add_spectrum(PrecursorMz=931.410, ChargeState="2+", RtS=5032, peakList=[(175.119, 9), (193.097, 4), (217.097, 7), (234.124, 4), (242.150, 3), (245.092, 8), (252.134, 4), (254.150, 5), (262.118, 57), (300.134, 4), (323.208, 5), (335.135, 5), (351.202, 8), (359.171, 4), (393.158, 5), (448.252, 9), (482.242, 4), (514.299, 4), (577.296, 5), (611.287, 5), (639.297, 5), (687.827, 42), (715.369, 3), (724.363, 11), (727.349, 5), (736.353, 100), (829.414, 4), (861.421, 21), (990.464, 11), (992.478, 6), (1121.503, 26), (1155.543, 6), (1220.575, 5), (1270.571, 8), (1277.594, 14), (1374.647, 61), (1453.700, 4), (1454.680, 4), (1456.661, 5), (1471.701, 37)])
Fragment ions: 175.12 is y1, 514.30 is y4, 715.37 is y6, 829.41 is y7, 992.48 is y8, 1155.54 is y9, 1270.57 is y10, 1456.66 is y11, 335.14 is b3, 193.10 is a2
Candidate: GYNAWDYYNSNPELR (prob. 90%)
Explained intensity: 10%
Backbone bonds with an ion: 9 of 14

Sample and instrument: Recorded for this sample: organism: Eulimnogammarus verrucosus; material: hemocytes. Digestion was done with trypsin. Measured on Q Exactive.